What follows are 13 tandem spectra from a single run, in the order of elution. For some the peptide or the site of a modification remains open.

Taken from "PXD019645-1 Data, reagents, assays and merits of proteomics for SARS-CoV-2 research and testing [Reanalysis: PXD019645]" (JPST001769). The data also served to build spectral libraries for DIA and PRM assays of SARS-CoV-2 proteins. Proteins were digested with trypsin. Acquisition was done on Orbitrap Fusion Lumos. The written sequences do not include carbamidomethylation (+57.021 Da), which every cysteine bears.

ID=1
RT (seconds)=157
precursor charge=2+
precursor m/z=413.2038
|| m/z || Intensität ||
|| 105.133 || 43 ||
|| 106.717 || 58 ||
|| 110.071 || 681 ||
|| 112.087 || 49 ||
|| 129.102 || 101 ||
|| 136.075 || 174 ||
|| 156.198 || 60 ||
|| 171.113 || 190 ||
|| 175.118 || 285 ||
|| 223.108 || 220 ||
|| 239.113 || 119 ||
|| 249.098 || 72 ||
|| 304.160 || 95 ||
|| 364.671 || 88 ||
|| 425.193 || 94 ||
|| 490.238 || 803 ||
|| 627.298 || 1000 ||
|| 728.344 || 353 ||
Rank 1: unidentified

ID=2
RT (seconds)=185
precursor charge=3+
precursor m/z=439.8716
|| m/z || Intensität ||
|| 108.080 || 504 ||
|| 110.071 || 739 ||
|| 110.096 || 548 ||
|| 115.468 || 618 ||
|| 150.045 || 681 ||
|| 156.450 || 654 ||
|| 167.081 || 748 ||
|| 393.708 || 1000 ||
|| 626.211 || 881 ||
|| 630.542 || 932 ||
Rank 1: unknown

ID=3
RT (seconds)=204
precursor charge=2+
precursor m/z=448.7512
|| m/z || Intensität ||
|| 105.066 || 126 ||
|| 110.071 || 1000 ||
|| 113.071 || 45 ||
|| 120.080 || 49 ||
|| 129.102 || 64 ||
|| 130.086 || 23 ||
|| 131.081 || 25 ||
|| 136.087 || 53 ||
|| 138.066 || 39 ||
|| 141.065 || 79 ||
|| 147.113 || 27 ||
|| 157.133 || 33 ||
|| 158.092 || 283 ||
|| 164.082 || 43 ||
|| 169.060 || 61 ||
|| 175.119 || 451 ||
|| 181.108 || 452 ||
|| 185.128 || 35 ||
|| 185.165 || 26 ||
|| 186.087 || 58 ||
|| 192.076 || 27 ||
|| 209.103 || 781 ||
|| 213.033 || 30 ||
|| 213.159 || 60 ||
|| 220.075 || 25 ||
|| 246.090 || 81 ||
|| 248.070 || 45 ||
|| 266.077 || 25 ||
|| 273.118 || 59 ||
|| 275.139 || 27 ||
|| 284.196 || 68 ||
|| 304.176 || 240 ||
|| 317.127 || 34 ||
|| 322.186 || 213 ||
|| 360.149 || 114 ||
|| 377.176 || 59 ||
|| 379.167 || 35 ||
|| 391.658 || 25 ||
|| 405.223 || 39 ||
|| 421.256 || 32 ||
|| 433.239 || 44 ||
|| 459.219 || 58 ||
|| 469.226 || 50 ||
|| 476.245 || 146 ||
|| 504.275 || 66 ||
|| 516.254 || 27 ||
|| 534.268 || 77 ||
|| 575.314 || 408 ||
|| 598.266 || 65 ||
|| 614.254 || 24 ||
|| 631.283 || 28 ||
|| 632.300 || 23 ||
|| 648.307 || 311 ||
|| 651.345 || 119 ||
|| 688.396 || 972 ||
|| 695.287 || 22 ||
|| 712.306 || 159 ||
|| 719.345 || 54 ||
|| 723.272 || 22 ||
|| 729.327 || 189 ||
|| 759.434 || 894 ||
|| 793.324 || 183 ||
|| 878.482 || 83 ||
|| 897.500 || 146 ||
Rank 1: HAIEGNKK
Confidence in the match: low
What each peak is:
- imm(H), 110.071
- y6, 688.396
- y7, 759.434
- b2, 209.103
- a2, 181.108
- y5, 575.314
- b3-H2O, 304.176
- b3, 322.186
- y1-H2O, 129.102
- internal AI, 185.128
- internal AI-CO, 157.133
- y1, 147.113
- y1-NH3, 130.086

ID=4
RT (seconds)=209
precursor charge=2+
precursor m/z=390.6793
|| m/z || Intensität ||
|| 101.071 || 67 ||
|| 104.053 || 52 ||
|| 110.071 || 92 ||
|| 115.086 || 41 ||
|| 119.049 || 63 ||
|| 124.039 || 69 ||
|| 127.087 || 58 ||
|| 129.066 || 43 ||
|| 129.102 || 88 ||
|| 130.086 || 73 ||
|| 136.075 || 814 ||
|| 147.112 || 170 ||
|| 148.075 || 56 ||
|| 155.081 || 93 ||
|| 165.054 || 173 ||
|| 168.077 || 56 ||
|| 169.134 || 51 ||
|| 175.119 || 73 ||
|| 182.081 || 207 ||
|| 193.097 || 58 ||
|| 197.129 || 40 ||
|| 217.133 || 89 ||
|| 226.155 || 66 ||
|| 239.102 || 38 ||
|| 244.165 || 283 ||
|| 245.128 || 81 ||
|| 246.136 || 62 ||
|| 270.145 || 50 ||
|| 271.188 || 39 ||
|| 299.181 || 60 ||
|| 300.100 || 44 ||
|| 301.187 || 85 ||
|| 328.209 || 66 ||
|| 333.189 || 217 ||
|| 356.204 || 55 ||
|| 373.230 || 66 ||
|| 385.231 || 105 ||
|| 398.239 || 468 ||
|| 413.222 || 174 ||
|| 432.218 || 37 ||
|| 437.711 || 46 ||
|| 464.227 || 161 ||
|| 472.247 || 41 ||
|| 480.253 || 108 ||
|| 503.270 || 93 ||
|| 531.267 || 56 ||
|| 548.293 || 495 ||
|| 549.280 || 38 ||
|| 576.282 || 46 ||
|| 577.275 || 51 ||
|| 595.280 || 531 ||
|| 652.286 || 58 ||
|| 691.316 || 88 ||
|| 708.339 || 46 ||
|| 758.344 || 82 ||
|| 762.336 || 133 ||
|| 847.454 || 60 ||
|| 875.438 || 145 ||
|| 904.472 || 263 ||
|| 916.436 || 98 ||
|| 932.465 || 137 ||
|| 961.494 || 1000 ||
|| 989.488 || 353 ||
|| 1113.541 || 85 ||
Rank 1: QGMMSAR
Confidence in the match: fairly high
Monoisotopic mass: 779.3418 Da; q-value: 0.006; Order taken from the database: G2-M3, S5-A6
What each peak is:
- y3, 333.189
- y4, 464.227
- y1, 175.119
- a1, 101.071
- y6, 652.286
- b2-H2O, 168.077
- imm(M), 104.053
- b3-NH3, 300.100

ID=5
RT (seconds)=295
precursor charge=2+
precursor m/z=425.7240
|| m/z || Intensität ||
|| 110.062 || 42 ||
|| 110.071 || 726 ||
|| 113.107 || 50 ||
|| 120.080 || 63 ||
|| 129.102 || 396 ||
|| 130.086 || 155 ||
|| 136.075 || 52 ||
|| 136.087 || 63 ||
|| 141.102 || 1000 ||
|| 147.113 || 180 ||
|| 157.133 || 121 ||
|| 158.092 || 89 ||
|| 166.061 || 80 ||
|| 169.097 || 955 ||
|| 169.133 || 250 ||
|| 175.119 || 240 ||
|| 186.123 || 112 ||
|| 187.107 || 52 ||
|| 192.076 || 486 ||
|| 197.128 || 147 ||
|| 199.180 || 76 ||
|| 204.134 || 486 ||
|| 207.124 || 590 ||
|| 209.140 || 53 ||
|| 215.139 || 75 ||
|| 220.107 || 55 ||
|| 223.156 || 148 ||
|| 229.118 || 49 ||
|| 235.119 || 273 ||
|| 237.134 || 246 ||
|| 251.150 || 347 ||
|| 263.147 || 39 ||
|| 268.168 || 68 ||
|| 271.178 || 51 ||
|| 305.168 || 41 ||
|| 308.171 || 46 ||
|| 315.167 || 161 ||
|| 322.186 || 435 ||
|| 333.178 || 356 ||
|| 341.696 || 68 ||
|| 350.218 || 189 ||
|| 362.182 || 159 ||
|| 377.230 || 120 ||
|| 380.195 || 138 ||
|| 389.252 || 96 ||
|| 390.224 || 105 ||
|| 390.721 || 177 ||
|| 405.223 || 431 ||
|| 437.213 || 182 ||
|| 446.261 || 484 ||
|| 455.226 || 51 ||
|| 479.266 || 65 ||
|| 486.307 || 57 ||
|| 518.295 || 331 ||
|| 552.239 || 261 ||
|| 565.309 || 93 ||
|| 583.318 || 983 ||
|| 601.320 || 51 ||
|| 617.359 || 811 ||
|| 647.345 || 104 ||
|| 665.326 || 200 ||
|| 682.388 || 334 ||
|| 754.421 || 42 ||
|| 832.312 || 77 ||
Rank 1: KGLDDFR
Confidence in the match: fairly high
Monoisotopic mass: 849.4345 Da; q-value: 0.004; Order taken from the database: K1-G2
What each peak is:
- b2-NH3, 169.097
- y2, 322.186
- y4, 552.239
- y1, 175.119
- y5, 665.326
- y3, 437.213
- b2, 186.123
- y1-NH3, 158.092
- imm(F), 120.080

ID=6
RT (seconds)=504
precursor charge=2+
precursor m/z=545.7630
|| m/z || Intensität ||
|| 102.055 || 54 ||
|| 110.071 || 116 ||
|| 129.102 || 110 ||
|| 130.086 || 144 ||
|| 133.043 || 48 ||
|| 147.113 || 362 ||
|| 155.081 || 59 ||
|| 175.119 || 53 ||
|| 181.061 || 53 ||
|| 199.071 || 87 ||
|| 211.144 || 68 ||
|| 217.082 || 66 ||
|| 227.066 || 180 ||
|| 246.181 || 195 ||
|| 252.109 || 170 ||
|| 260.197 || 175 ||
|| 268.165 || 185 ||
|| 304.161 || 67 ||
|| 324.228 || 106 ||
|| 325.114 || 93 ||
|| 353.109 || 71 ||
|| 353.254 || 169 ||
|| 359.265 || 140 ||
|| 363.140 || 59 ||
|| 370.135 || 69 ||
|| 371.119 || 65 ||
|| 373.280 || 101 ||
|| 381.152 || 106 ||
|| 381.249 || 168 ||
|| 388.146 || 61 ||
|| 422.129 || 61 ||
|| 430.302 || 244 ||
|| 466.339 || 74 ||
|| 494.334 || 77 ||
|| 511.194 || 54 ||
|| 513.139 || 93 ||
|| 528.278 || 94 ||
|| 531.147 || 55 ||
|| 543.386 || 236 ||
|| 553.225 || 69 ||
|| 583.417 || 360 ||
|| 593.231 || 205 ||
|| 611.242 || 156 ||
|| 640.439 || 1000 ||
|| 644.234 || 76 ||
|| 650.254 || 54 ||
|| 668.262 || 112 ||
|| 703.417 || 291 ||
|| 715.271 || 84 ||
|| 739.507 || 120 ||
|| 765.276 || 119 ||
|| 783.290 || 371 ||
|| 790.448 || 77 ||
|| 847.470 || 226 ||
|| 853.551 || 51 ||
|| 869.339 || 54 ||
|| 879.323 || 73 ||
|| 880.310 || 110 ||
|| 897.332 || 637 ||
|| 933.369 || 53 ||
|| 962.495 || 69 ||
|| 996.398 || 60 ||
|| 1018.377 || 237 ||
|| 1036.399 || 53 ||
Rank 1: no reliable match

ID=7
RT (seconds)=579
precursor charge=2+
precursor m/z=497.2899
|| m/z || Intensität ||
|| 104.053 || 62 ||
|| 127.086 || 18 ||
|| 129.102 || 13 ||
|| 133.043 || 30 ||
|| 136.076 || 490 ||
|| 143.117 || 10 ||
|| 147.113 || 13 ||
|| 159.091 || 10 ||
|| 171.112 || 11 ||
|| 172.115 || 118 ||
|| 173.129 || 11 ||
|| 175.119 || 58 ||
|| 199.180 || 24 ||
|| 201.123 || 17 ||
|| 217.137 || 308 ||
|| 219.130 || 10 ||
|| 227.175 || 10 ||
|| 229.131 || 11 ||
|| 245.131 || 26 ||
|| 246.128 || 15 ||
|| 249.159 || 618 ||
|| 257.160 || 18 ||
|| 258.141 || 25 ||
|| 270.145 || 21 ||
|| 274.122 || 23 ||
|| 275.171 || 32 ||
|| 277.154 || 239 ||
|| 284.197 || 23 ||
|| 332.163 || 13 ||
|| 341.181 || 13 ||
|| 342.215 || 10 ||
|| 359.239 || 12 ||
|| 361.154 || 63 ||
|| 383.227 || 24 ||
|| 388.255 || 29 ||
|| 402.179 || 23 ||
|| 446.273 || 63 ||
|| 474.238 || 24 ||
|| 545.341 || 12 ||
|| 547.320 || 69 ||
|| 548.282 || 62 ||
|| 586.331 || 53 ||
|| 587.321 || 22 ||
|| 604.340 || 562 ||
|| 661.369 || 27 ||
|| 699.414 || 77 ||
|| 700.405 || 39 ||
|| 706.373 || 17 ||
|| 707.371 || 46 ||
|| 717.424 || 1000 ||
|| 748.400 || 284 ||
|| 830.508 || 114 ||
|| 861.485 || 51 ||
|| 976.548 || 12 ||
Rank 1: YLLGTSLAR
Confidence in the match: fairly high
Monoisotopic mass: 992.5655 Da; Order taken from the database: L7-A8
What each peak is:
- y7, 717.424
- a2, 249.159
- y6, 604.340
- imm(Y), 136.076
- b2, 277.154
- y8, 830.508
- y7-H2O, 699.414
- y5, 547.320
- y4, 446.273
- y1, 175.119
- y6-H2O, 586.331
- y7-NH3, 700.405
- internal LL-CO, 199.180
- internal LLG, 284.197
- internal SL, 201.123
- y3, 359.239
- y2-NH3, 229.131
- internal SL-CO, 173.129
- internal LG, 171.112
- internal LL, 227.175
- y3-NH3, 342.215
- internal LG-CO, 143.117

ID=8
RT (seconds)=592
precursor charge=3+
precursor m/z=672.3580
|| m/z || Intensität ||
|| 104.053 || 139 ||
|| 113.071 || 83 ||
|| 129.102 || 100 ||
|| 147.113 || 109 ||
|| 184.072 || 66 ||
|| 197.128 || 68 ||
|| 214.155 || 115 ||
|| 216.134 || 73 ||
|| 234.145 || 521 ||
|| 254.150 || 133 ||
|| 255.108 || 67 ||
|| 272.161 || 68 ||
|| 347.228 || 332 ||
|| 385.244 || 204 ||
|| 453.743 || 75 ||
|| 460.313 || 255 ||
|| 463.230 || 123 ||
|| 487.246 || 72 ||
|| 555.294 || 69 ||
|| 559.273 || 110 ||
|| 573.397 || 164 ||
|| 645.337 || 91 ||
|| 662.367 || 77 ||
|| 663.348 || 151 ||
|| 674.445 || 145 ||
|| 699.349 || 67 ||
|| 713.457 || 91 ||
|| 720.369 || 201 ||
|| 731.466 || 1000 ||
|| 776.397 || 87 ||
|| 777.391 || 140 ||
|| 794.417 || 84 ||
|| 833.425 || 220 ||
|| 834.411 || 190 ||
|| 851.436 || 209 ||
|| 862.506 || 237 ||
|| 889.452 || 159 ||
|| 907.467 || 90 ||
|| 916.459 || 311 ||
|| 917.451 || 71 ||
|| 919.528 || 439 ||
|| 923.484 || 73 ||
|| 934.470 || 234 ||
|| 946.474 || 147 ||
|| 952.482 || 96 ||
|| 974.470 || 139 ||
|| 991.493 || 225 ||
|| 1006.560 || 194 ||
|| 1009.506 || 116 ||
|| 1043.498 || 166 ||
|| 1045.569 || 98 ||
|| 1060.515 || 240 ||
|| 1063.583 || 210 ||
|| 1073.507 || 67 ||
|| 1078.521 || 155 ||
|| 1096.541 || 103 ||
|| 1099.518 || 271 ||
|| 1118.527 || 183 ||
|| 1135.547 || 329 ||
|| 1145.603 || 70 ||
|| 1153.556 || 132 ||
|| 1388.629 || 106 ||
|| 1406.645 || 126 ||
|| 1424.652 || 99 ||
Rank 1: unassigned

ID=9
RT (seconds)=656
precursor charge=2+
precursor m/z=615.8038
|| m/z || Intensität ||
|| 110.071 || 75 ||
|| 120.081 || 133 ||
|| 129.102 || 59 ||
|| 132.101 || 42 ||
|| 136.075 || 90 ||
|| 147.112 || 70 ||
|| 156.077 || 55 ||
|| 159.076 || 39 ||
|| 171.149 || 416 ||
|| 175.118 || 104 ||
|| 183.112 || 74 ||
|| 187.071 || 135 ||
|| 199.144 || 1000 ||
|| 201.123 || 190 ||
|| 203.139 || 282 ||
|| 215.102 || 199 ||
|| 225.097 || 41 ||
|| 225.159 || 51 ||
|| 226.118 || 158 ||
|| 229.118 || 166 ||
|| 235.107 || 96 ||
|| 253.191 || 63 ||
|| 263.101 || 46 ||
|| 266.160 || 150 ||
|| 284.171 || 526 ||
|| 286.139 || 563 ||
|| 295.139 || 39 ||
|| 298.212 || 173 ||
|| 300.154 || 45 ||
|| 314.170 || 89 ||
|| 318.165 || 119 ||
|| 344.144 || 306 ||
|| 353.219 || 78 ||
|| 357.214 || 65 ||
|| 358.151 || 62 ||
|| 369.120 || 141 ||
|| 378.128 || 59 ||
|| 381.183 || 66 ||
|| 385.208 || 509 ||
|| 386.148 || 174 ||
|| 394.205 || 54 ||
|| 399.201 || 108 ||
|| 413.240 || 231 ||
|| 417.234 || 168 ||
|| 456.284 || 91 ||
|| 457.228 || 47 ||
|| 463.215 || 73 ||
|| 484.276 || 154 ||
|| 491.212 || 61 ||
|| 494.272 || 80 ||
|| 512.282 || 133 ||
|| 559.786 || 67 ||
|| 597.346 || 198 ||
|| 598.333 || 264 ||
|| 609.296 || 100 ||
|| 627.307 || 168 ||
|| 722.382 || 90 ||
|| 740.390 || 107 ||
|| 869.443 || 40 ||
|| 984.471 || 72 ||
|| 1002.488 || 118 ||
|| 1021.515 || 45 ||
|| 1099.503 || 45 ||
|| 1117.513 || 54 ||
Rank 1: no peptide assigned

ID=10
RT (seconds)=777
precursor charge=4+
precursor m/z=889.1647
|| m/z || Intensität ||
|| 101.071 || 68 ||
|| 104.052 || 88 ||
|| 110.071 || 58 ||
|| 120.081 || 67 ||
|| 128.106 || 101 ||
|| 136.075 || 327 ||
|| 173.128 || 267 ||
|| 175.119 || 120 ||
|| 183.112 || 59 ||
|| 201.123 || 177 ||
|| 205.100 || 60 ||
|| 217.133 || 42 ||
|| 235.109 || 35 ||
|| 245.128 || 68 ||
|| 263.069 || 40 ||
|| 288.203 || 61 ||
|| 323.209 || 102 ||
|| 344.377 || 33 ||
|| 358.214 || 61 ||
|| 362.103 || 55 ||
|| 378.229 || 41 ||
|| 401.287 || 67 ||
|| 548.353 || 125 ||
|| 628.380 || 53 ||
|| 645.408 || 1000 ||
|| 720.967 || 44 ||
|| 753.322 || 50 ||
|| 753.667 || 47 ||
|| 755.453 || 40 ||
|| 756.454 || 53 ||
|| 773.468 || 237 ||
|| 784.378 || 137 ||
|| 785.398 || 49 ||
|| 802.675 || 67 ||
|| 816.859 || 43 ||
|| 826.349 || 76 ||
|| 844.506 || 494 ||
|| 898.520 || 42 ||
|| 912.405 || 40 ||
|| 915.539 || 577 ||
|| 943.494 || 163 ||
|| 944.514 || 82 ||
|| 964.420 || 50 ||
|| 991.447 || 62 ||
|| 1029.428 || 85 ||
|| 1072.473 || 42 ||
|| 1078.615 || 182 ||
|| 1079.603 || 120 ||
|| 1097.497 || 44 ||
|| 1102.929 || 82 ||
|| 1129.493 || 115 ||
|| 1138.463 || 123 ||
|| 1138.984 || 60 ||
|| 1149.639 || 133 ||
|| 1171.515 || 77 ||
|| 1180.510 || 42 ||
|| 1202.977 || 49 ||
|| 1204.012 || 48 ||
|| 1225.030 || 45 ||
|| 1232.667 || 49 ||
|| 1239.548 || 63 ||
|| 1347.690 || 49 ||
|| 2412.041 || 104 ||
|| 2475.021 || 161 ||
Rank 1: VTMDDFLTAHHEM[Oxidation]GHIQYDM[Oxidation]AYAAQPFLLR
Confidence in the match: low
Other contenders: VTM[Oxidation]DDFLTAHHEMGHIQYDM[Oxidation]AYAAQPFLLR [very low]; VTM[Oxidation]DDFLTAHHEM[Oxidation]GHIQYDMAYAAQPFLLR [very low]
What each peak is for the first candidate:
- y5, 645.408
- y8, 915.539
- y7, 844.506
- imm(Y), 136.075
- a2, 173.128
- y6, 773.468
- y9, 1078.615
- b2, 201.123
- y10, 1149.639
- y4, 548.353
- y1, 175.119
- b19²⁺, 1129.493
- b21-CH4SO, 2412.041
- y5²⁺, 323.209
- imm(M), 104.052
- imm(Q), 101.071
- internal PF, 245.128
- imm(F), 120.081
- y3, 401.287
- y2, 288.203
- internal PFL, 358.214
- b2-H2O, 183.112
- imm(H), 110.071
- internal MDD, 362.103
- y5-NH3, 628.380
- b19³⁺, 753.322
- internal PF-CO, 217.133
- y8-NH3, 898.520
- internal DM[Oxidation], 263.069
- internal AY, 235.109

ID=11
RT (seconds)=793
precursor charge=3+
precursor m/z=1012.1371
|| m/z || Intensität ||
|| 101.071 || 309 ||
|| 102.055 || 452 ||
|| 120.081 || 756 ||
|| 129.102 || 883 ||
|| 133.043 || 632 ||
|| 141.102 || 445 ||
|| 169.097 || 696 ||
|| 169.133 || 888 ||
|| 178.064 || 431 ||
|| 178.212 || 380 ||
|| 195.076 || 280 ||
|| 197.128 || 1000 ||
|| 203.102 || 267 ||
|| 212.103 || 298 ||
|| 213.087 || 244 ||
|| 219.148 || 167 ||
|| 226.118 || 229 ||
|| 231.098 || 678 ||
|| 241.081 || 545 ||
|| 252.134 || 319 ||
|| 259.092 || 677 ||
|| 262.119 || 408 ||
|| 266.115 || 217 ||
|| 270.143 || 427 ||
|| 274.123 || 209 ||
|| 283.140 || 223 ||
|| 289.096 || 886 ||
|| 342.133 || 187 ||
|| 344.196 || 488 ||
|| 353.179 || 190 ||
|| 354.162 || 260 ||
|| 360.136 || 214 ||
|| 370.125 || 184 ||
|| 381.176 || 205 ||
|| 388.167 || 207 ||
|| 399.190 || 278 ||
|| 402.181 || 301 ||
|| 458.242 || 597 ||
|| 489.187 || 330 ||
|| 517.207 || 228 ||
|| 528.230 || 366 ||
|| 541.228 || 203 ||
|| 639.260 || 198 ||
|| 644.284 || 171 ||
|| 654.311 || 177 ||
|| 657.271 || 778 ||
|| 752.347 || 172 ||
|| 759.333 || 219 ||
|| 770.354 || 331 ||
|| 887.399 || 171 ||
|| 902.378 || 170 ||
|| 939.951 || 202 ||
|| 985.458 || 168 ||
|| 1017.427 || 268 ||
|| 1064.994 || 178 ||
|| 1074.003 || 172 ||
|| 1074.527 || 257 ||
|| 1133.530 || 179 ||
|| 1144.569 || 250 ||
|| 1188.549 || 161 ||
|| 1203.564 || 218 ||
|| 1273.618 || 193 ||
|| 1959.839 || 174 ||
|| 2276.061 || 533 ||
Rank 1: unassigned

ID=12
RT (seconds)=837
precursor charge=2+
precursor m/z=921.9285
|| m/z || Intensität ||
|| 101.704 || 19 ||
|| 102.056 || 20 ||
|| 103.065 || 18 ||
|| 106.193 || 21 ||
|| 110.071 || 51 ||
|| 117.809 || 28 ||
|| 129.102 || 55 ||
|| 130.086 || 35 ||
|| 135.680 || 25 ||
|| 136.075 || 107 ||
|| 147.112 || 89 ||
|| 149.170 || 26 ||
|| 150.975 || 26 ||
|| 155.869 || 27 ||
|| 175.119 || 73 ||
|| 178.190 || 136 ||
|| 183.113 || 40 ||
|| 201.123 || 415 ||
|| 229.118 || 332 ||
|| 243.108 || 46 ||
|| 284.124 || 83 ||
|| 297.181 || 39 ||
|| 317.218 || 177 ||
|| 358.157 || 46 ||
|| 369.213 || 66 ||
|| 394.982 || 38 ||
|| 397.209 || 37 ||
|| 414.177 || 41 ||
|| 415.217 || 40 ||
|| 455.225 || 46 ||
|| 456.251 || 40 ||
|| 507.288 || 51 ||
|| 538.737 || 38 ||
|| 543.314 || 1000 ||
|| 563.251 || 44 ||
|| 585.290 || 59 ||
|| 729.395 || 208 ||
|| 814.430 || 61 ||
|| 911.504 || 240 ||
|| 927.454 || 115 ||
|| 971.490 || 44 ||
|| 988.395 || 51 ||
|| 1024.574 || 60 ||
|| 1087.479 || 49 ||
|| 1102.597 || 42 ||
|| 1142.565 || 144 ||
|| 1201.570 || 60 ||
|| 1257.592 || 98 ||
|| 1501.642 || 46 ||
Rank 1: no peptide assigned

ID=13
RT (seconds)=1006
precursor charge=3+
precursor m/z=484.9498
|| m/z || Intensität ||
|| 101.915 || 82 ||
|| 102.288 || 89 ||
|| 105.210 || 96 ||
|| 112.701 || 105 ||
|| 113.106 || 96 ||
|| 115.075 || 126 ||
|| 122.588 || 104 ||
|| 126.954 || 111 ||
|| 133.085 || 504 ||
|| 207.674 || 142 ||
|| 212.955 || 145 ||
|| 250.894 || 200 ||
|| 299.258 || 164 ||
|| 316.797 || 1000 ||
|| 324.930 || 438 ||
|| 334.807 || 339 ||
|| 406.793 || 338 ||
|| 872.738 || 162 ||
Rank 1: none found